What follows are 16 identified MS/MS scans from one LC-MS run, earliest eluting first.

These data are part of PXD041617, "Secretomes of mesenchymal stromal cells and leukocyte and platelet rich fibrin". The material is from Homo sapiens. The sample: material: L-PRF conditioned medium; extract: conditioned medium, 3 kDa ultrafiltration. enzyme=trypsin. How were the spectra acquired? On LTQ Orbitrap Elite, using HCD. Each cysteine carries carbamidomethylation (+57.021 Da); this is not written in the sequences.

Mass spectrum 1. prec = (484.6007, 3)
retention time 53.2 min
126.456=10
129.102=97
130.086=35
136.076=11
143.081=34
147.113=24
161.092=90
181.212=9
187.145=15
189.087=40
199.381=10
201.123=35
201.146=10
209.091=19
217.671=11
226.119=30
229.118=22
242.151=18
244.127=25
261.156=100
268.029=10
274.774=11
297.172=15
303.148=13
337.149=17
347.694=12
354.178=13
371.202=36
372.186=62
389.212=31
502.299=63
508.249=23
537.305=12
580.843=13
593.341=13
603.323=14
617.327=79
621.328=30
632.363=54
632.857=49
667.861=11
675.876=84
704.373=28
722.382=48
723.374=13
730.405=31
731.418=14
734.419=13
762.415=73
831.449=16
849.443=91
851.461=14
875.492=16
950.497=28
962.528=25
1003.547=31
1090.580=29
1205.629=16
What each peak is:
147.11  y(1)
261.16  y(2)
389.21  y(3)
502.30  y(4)
617.33  y(5)
730.41  y(6)
831.45  y(7)
632.36  y(10)++
675.88  y(11)++
189.09  b(2)
508.25  b(4)
621.33  b(5)
722.38  b(6)
950.50  b(8)
129.10  y(1)-H2O
130.09  y(1)-NH3
244.13  y(2)-NH3
371.20  y(3)-H2O
372.19  y(3)-NH3
603.32  b(5)-H2O
704.37  b(6)-H2O
161.09  a(2)
593.34  a(5)
201.12  internal-LD-CO
229.12  internal-LD
242.15  internal-IQ
136.08  immonium Y
First choice: TSYRLTLDIQNK
Confidence: 99%
Elemental formula: C63H106N18O21 | Calculated mass: 1450.7780 Da | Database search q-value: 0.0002 | Source protein: Apolipoprotein B-100 (APOB, P04114)

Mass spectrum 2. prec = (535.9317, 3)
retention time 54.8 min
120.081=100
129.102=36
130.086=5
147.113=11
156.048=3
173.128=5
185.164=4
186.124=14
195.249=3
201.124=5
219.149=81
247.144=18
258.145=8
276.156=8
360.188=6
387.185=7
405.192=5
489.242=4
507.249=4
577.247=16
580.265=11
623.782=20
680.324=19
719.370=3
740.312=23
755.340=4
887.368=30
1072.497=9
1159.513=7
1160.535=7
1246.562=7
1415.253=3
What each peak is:
147.11  y(1)
276.16  y(2)
405.19  y(3)
577.25  y(5)
740.31  y(6)
887.37  y(7)
1072.50  y(9)
1159.51  y(10)
580.27  y(10)++
1246.56  y(11)
623.78  y(11)++
680.32  y(12)++
247.14  b(2)
129.10  y(1)-H2O
130.09  y(1)-NH3
258.15  y(2)-H2O
387.19  y(3)-H2O
219.15  a(2)
173.13  internal-LS-CO
186.12  internal-GK
201.12  internal-LS
360.19  internal-SSGK
120.08  immonium F
First choice: FVLSSGKFYGDEEK
Confidence: 99%
Elemental formula: C74H108N16O24 | Calculated mass: 1604.7722 Da | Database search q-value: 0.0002 | Source protein: Calreticulin (CALR, P27797)

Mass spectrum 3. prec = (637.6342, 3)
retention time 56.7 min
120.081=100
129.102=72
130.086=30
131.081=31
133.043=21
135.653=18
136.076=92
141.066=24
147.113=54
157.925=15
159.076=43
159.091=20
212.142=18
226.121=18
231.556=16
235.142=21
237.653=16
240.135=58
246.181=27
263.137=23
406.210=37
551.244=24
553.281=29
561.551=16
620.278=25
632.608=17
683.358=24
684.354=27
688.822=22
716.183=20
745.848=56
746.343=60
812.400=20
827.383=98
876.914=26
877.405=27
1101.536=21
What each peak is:
147.11  y(1)
246.18  y(2)
406.21  y(3)
553.28  y(4)
688.82  y(11)++
745.85  y(12)++
827.38  y(13)++
876.91  y(14)++
159.08  b(2)
129.10  y(1)-H2O
130.09  y(1)-NH3
141.07  b(2)-H2O
240.14  b(3)-H2O
131.08  a(2)
235.14  internal-VY-CO
263.14  internal-VY
120.08  immonium F
133.04  immonium C(cam)
136.08  immonium Y
746.34  y(12)++ 13C
First choice: GTVYNYRTSGMQFCVK
Confidence: 99%
Elemental formula: C83H127N23O25S2 | Calculated mass: 1909.8815 Da | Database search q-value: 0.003 | Source protein: Complement C5 (C5, P01031)

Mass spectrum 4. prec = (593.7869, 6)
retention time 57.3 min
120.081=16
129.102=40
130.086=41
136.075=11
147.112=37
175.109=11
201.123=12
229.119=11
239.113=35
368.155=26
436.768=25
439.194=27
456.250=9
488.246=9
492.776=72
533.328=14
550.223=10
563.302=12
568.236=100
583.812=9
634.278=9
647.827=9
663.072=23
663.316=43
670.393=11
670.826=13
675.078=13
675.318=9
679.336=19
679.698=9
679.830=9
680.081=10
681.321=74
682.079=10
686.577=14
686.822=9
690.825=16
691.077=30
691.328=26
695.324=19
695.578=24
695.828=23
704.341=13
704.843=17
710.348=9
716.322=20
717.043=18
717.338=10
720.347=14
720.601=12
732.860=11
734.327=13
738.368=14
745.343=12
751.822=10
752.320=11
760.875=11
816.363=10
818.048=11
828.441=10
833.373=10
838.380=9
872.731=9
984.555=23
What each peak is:
147.11  y(1)
533.33  y(5)
670.39  y(6)
828.44  y(8)
488.25  y(9)++
704.34  y(18)+++
239.11  b(2)
368.16  b(3)
439.19  b(4)
568.24  b(5)
681.32  b(6)
129.10  y(1)-H2O
130.09  y(1)-NH3
456.25  y(9)-CH4SO++
550.22  b(5)-H2O
663.32  b(6)-H2O
120.08  immonium F
136.08  immonium Y
First choice: THEAEIVEGENHTYCIRFVPAEM(ox)GTHTVSVK
Confidence: 90%
Elemental formula: C153H237N43O51S2 | Calculated mass: 3556.6715 Da | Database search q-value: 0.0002 | Source protein: Filamin-A (FLNA, P21333)

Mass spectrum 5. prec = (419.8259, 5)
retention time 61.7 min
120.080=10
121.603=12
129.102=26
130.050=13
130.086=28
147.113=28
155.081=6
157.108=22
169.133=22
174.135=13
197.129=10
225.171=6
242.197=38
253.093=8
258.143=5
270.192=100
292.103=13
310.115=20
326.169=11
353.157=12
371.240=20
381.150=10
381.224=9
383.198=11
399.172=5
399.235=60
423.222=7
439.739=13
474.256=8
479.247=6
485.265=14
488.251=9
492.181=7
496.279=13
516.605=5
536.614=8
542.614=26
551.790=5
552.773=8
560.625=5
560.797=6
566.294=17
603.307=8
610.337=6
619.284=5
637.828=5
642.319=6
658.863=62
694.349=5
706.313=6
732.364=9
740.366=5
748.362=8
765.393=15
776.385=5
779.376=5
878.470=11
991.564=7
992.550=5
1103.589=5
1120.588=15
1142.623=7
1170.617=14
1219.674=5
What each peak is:
147.11  y(1)
423.22  y(3)
694.35  y(5)
765.39  y(6)
383.20  y(6)++
878.47  y(7)
439.74  y(7)++
991.56  y(8)
496.28  y(8)++
1120.59  y(9)
560.80  y(9)++
1219.67  y(10)
610.34  y(10)++
658.86  y(11)++
485.27  y(12)+++
542.61  y(14)+++
566.29  y(15)+++
270.19  b(2)
399.24  b(3)
642.32  b(6)
779.38  b(7)
488.25  b(9)++
552.77  b(10)++
129.10  y(1)-H2O
130.09  y(1)-NH3
258.14  y(2)-H2O
748.36  y(6)-NH3
1103.59  y(9)-NH3
551.79  y(9)-H2O++
776.39  y(13)-NH3++
381.22  b(3)-H2O
479.25  b(9)-H2O++
242.20  a(2)
371.24  a(3)
169.13  internal-PV-CO
197.13  internal-PV
253.09  internal-DH
310.12  internal-GDH
326.17  internal-PVE
381.15  internal-AGDH
120.08  immonium F
First choice: RLEAGDHPVELLARDFEK
Confidence: 99%
Elemental formula: C92H147N27O29 | Calculated mass: 2094.0858 Da | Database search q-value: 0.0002 | Source protein: SPARC (SPARC, P09486)

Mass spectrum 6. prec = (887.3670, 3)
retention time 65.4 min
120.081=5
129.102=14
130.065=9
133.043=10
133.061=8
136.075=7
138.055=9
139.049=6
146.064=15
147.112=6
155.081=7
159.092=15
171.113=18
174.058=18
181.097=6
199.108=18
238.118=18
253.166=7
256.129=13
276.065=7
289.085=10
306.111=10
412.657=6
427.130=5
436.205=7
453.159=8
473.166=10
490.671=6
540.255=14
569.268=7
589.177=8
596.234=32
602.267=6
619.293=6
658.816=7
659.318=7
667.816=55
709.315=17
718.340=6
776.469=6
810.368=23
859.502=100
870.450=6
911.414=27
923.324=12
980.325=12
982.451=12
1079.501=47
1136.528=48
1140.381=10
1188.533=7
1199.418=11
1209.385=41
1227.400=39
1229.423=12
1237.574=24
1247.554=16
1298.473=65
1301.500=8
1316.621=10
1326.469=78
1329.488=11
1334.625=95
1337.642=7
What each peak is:
147.11  y(1)
436.21  y(4)
596.23  y(5)
709.32  y(6)
810.37  y(7)
911.41  y(8)
982.45  y(9)
1079.50  y(10)
540.26  y(10)++
1136.53  y(11)
1237.57  y(12)
619.29  y(12)++
1334.63  y(13)
667.82  y(13)++
174.06  b(1)
289.09  b(2)
923.32  b(7)
980.33  b(8)
490.67  b(8)++
1140.38  b(9)
1227.40  b(10)
1326.47  b(11)
129.10  y(1)-H2O
1316.62  y(13)-H2O
658.82  y(13)-H2O++
453.16  b(7)-H2O++
1209.39  b(10)-H2O
146.06  a(1)
1298.47  a(11)
155.08  internal-GP
171.11  internal-PT-CO
181.10  internal-PT-H2O
199.11  internal-PT
238.12  internal-PTG-H2O
256.13  internal-PTG
276.07  internal-DC
133.04  immonium C(cam)
659.32  y(13)-H2O++ 13C
First choice: (ac)-MDCCASRGCSVPTGPATTICSSDK
Confidence: 99%
Elemental formula: C102H170N32O41S5 | Calculated mass: 2659.0805 Da | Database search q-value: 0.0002 | Source protein: Keratin-associated protein 3-3 (KRTAP3-3, Q9BYR6)

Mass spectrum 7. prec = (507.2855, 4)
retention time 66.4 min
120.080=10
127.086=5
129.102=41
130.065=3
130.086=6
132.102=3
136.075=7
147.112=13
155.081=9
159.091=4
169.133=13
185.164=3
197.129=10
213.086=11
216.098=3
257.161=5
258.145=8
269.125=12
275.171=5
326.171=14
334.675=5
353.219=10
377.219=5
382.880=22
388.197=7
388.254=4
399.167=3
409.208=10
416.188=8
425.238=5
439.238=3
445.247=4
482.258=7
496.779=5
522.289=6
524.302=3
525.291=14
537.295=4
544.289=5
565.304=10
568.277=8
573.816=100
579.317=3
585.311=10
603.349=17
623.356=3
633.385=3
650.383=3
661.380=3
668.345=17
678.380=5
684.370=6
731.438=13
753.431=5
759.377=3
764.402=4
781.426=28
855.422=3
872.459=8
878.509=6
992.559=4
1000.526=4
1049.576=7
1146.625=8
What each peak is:
147.11  y(1)
275.17  y(2)
388.25  y(3)
603.35  y(5)
731.44  y(6)
878.51  y(7)
992.56  y(8)
496.78  y(8)++
1049.58  y(9)
525.29  y(9)++
1146.63  y(10)
573.82  y(10)++
382.88  y(10)+++
623.36  y(11)++
668.35  b(6)
334.68  b(6)++
781.43  b(7)
129.10  y(1)-H2O
130.09  y(1)-NH3
257.16  y(2)-H2O
258.15  y(2)-NH3
565.30  y(10)-NH3++
439.24  b(4)-NH3
764.40  b(7)-NH3
753.43  a(7)
127.09  internal-PG-CO
155.08  internal-PG
169.13  internal-PV-CO
197.13  internal-PV
213.09  internal-PD
216.10  internal-SQ
269.13  internal-PGN
326.17  internal-PDL
409.21  internal-PVPD
425.24  internal-VPDL
522.29  internal-PVPDL
544.29  internal-PGNFK
579.32  internal-PDLVPG
120.08  immonium F
First choice: MKPVPDLVPGNFKSQLQK
Confidence: 99%
Elemental formula: C92H152N24O25S | Calculated mass: 2025.1081 Da | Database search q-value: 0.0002 | Source protein: Fibrinogen alpha chain (FGA, P02671)

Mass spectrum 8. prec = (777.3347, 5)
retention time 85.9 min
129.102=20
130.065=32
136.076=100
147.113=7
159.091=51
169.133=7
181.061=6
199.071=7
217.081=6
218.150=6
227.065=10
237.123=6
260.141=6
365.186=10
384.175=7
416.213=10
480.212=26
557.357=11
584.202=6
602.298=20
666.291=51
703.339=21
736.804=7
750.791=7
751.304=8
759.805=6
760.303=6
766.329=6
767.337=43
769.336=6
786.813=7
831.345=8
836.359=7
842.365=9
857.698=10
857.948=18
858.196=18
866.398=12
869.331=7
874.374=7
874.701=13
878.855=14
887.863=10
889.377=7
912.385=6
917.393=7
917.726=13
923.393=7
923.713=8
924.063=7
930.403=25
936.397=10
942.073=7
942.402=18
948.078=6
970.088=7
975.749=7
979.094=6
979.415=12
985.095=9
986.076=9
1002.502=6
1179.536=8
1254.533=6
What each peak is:
147.11  y(1)
218.15  y(2)
365.19  y(3)
480.21  y(4)
666.29  y(5)
767.34  y(6)
384.18  y(6)++
930.40  y(7)
759.81  b(12)++
887.86  b(15)++
936.40  b(16)++
842.37  b(21)+++
923.39  b(23)+++
942.40  b(24)+++
985.10  b(25)+++
129.10  y(1)-H2O
416.21  y(4)-CH4SO
602.30  y(5)-CH4SO
703.34  y(6)-CH4SO
912.39  y(7)-H2O
227.07  b(2)-H2O
584.20  b(6)-H2O
750.79  b(12)-H2O++
786.81  b(13)-NH3++
878.86  b(15)-H2O++
1254.53  b(21)-NH3++
217.08  a(2)
136.08  immonium Y
159.09  immonium W
760.30  b(12)++ 13C
First choice: EDGGGWWYNRCHAANPNGRYYWGGQYTWDM(ox)AK
Confidence: 90%
Elemental formula: C174H228N50O50S2 | Calculated mass: 3881.6277 Da | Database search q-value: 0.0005 | Source protein: Fibrinogen beta chain (FGB, P02675)

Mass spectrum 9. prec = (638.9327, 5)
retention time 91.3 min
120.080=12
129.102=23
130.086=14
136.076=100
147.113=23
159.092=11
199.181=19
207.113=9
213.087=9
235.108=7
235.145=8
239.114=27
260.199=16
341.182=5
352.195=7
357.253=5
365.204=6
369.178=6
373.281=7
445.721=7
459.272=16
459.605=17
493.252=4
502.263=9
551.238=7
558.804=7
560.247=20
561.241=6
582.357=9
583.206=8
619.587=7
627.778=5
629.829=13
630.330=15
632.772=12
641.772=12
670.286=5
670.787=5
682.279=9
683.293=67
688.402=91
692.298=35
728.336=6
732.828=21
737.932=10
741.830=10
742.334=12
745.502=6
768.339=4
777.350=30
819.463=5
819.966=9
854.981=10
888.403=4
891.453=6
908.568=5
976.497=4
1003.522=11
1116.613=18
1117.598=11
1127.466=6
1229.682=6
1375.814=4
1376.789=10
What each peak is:
147.11  y(1)
260.20  y(2)
373.28  y(3)
582.36  y(10)++
1375.81  y(12)
688.40  y(12)++
459.27  y(12)+++
737.93  y(13)++
819.46  y(14)++
854.98  y(15)++
239.11  b(2)
352.20  b(3)
560.25  b(10)++
641.77  b(11)++
692.30  b(12)++
741.83  b(13)++
777.35  b(14)++
129.10  y(1)-H2O
130.09  y(1)-NH3
551.24  b(10)-H2O++
632.77  b(11)-H2O++
683.29  b(12)-H2O++
732.83  b(13)-H2O++
768.34  b(14)-H2O++
207.11  internal-AY-CO
213.09  internal-PD
235.11  internal-AY
136.08  immonium Y
459.61  y(12)+++ 13C
742.33  b(13)++ 13C
819.97  y(14)++ 13C
First choice: THIQDNHDGTYTVAYVPDVTGRYTILIK
Confidence: 90%
Elemental formula: C143H220N38O45 | Calculated mass: 3189.6095 Da | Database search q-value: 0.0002 | Source protein: Filamin-A (FLNA, P21333)

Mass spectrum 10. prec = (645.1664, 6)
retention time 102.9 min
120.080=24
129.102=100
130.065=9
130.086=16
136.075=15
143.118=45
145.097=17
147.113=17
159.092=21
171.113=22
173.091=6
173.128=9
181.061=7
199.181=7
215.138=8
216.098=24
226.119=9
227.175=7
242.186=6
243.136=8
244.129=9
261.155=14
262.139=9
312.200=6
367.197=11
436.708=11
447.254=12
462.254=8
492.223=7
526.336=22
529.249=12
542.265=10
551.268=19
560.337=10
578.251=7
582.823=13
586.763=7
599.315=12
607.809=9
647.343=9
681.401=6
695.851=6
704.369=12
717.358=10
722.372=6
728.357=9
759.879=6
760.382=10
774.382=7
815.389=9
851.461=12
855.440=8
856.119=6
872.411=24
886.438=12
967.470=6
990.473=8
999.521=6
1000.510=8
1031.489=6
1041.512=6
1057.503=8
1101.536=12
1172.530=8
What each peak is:
147.11  y(1)
262.14  y(2)
462.25  y(4)
599.32  y(5)
728.36  y(6)
815.39  y(7)
872.41  y(8)
436.71  y(8)++
1057.50  y(10)
529.25  y(10)++
1172.53  y(11)
586.76  y(11)++
171.11  b(2)
526.34  b(6)
312.20  b(7)++
129.10  y(1)-H2O
130.09  y(1)-NH3
244.13  y(2)-H2O
492.22  y(9)-NH3++
578.25  y(11)-NH3++
143.12  a(2)
199.18  internal-LI-CO
227.18  internal-LI
242.19  internal-LK
120.08  immonium F
136.08  immonium Y
159.09  immonium W
First choice: AVLKGGPLDGTYRLIQFHFHWGSLDGQGSEHTVDK
Confidence: 90%
Elemental formula: C175H261N49O51 | Calculated mass: 3864.9336 Da | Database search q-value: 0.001 | Source protein: Carbonic anhydrase 2 (CA2, P00918)

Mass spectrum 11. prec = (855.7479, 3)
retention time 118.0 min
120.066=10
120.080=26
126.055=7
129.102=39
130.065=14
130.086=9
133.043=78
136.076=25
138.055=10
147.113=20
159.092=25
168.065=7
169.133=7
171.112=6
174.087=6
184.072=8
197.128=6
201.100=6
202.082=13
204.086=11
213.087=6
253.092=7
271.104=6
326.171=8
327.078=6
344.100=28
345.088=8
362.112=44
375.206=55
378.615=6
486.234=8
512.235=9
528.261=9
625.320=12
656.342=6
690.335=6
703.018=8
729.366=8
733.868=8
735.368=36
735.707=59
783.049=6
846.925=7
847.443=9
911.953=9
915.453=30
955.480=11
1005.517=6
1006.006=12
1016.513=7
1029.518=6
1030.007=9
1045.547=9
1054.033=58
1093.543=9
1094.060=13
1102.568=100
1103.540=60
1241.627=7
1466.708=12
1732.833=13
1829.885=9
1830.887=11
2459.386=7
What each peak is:
147.11  y(1)
375.21  y(3)
690.34  y(5)
1466.71  y(12)
733.87  y(12)++
1005.52  y(17)++
1054.03  y(18)++
1102.57  y(19)++
202.08  b(2)
362.11  b(3)
129.10  y(1)-H2O
130.09  y(1)-NH3
486.23  y(4)-H2O
1093.54  y(19)-H2O++
1094.06  y(19)-NH3++
184.07  b(2)-H2O
344.10  b(3)-H2O
345.09  b(3)-NH3
174.09  a(2)
171.11  internal-LG
512.24  internal-PPTSE
625.32  internal-PPTSEL
120.08  immonium F
133.04  immonium C(cam)
159.09  immonium W
First choice: NSCPPTSELLGTSDRLFWEPMK
Confidence: 90%
Elemental formula: C112H173N29O36S2 | Calculated mass: 2564.2039 Da | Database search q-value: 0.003 | Source protein: Glutathione peroxidase 3 (GPX3, P22352)

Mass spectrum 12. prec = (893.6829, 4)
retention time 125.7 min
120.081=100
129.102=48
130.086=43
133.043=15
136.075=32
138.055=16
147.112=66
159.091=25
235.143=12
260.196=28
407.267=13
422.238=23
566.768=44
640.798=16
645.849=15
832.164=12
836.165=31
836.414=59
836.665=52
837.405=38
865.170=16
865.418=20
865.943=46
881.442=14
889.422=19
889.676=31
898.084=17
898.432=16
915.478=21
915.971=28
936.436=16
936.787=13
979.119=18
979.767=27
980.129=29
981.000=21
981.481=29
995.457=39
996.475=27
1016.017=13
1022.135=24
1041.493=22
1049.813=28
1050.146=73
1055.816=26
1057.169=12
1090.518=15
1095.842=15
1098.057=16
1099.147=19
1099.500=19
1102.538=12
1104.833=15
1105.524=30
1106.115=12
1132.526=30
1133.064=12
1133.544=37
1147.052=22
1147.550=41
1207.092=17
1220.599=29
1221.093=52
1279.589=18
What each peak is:
147.11  y(1)
260.20  y(2)
407.27  y(3)
995.46  y(8)
1132.53  y(9)
566.77  y(9)++
1279.59  y(10)
836.17  y(28)++++
645.85  b(11)++
865.94  b(15)++
915.48  b(16)++
981.00  b(17)++
1147.05  b(20)++
1220.60  b(21)++
898.08  b(23)+++
979.12  b(25)+++
1022.14  b(26)+++
1055.82  b(27)+++
1104.83  b(28)+++
129.10  y(1)-H2O
130.09  y(1)-NH3
1102.54  b(19)-H2O++
889.42  parent-NH3++++
422.24  internal-PNLP
120.08  immonium F
133.04  immonium C(cam)
836.41  y(28)++++ 13C
836.67  y(28)++++ 13C2
889.68  parent-NH3++++ 13C
1147.55  b(20)++ 13C
1221.09  b(21)++ 13C
First choice: DDNPNLPRLVRPEVDVMCTAFHDNEETFLK
Confidence: 90%
Elemental formula: C154H239N43O51S2 | Calculated mass: 3570.6872 Da | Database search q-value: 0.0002 | Source protein: Albumin (ALB, P02768)

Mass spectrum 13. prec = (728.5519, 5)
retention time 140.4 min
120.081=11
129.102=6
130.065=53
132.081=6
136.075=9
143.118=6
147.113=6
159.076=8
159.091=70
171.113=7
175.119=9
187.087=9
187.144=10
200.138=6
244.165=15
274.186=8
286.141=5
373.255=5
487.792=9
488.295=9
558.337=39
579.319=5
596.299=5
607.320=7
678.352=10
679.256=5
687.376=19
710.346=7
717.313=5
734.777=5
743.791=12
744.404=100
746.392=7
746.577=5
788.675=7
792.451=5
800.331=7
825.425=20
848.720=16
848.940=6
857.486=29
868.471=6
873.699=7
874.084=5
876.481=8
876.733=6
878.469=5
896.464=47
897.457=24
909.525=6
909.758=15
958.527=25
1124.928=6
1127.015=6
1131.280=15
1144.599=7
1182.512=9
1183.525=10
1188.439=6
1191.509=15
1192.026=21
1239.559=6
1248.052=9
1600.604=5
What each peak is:
175.12  y(1)
274.19  y(2)
373.26  y(3)
558.34  y(5)
687.38  y(6)
744.40  y(7)
857.49  y(8)
958.53  y(9)
1144.60  y(10)
286.14  b(3)
607.32  b(6)
678.35  b(7)
825.43  b(8)
896.46  b(9)
1127.02  b(23)++
1191.51  b(24)++
1248.05  b(25)++
878.47  b(9)-H2O
1182.51  b(24)-H2O++
868.47  a(9)
143.12  internal-GL-CO
159.08  internal-GT
171.11  internal-GL
120.08  immonium F
159.09  immonium W
First choice: DGLLAHAFAPGTGVGGDSHFDDDELWTLGEGQVVR
Confidence: 90%
Elemental formula: C160H236N44O54 | Calculated mass: 3637.7074 Da | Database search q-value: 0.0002 | Source protein: 72 kDa type IV collagenase (MMP2, P08253)

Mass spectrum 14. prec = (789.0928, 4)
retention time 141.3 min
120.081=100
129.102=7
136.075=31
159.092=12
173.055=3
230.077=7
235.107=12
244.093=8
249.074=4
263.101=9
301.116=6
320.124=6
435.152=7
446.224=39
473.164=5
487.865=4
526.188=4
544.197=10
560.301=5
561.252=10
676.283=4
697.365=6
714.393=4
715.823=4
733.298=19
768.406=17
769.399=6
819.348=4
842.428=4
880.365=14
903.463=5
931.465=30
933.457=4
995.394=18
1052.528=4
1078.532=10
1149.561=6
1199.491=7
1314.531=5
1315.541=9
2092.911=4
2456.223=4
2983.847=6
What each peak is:
446.22  y(4)
561.25  y(5)
676.28  y(6)
733.30  y(7)
880.37  y(8)
995.39  y(9)
1199.49  y(11)
697.37  b(5)
768.41  b(6)
931.47  b(7)
1078.53  b(8)
1149.56  b(9)
129.10  y(1)-H2O
173.06  internal-GD
230.08  internal-GGD
235.11  internal-YA
244.09  internal-GDA
263.10  internal-FD
301.12  internal-AGGD
320.12  internal-FDG
435.15  internal-DGFD
120.08  immonium F
136.08  immonium Y
First choice: YRLTYAYFAGGDAGDAFDGFDFGDDPSDK
Confidence: 90%
Elemental formula: C143H189N33O49 | Calculated mass: 3152.3312 Da | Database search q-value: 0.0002 | Source protein: Fibrinogen gamma chain (FGG, P02679)

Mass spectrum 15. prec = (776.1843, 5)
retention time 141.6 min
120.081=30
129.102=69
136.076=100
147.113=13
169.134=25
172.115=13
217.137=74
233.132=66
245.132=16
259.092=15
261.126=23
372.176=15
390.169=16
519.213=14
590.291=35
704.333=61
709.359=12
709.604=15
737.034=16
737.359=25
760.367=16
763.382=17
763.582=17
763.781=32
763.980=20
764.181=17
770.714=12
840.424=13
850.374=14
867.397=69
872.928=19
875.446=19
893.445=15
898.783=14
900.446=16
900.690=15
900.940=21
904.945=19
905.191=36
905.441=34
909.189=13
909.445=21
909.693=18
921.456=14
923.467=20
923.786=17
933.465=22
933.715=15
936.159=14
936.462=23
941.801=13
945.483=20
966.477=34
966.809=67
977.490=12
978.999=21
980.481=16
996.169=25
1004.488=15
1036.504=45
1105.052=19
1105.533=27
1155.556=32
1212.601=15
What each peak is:
147.11  y(1)
590.29  y(5)
704.33  y(6)
867.40  y(7)
980.48  y(8)
979.00  y(16)++
1036.50  y(17)++
1105.05  y(18)++
737.03  y(18)+++
1155.56  y(19)++
770.71  y(19)+++
898.78  y(23)+++
941.80  y(24)+++
996.17  y(25)+++
261.13  b(2)
390.17  b(3)
519.21  b(4)
1004.49  b(17)++
923.47  b(23)+++
966.48  b(24)+++
129.10  y(1)-H2O
850.37  y(7)-NH3
233.13  a(2)
763.38  parent-CH4SO^5
217.14  internal-IM-CO
245.13  internal-IM
259.09  internal-EE
372.18  internal-LEE
136.08  immonium Y
763.58  parent-CH4SO^5 13C
763.78  parent-CH4SO^5 13C2
763.98  parent-CH4SO^5 13C3
966.81  b(24)+++ 13C
First choice: M(ox)LEEIMKYEASILTHDSSIRYLQEIYNSNNQK
Confidence: 98%
Elemental formula: C168H266N44O57S2 | Calculated mass: 3875.8710 Da | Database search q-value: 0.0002 | Source protein: Fibrinogen gamma chain (FGG, P02679)

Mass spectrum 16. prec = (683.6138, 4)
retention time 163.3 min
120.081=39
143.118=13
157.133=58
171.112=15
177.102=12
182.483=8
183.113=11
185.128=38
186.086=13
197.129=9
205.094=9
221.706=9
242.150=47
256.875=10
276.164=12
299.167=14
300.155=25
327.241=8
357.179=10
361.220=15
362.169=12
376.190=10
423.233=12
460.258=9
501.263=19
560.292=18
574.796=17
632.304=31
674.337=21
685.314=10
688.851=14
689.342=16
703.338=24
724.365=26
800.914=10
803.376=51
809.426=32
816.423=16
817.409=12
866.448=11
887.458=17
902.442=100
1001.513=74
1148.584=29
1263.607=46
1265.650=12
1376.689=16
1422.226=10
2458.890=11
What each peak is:
276.16  y(2)
423.23  y(3)
560.29  y(4)
674.34  y(5)
803.38  y(6)
902.44  y(7)
501.26  y(8)++
1148.58  y(9)
574.80  y(9)++
1263.61  y(10)
632.30  y(10)++
1376.69  y(11)
688.85  y(11)++
724.37  y(12)++
809.43  y(14)++
185.13  b(2)
242.15  b(3)
460.26  b(5)
703.34  b(8)
816.42  b(9)
887.46  b(10)
1001.51  b(11)
800.91  y(14)-NH3++
1265.65  y(24)-NH3++
157.13  a(2)
143.12  internal-LG-CO
171.11  internal-LG
177.10  internal-GF-CO
186.09  internal-AN
205.09  internal-GF
300.16  internal-GEL
362.17  internal-DFV
120.08  immonium F
First choice: ALGFAGGELANIGLALDFVVENHFTR
Confidence: 99%
Elemental formula: C125H191N33O36 | Calculated mass: 2730.4129 Da | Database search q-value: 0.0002 | Source protein: Collagen alpha-3(VI) chain (COL6A3, P12111)